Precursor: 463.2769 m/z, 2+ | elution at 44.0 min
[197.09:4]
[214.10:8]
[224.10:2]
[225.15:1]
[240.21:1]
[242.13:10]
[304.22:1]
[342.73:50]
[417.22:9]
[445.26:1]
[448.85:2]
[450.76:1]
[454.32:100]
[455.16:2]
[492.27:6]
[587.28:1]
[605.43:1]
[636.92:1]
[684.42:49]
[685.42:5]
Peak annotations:
m/z 417.22: y3 +LER
m/z 684.42: y6 +PGI
m/z 342.73: y6²⁺
m/z 242.13: b2 +QI
m/z 224.10: b2-H2O
m/z 492.27: b5-NH3
m/z 214.10: a2
m/z 454.32: precursor-H2O²⁺
m/z 685.42: y6+i
Interpretation: QIPGILER
Reliability: firm, 99%
Other candidates: none close
Modifications: none | Molecular formula: C41H72N12O12 | Theoretical neutral mass: 924.5393 Da | Share of listed intensity explained: 93% | Bond coverage: 2 of 7 | Protein's organism: Clostridioides difficile | Precursor neutral mass: 924.539 Da | Stretches of unproven order: Q1-I2, P3-I5, L6-R8

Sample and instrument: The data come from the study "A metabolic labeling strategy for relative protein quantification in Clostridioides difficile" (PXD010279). The origin of the sample is Clostridioides difficile 630. Cytosolic protein from sonicated cells, 14N sample mixed 1:1 with 15N heavy standard, SDS-PAGE with 10 gel slices, in-gel trypsin digestion, iRT peptides; nanoLC C18 80 min gradient, LTQ Orbitrap Velos Pro, top-20 DDA. Sample details: strain: 630Δerm; material: cells; extract: cytosolic protein fraction; medium: brain heart infusion (BHI) complex medium; time: late exponential phase; internal standard: 15N-labelled cells grown on 15N-CDCM. Peptides were produced with trypsin as the protease. Peptides were fragmented with CID and the spectra were recorded on LTQ Orbitrap Velos. Fragment m/z values are accurate only to about 0.5.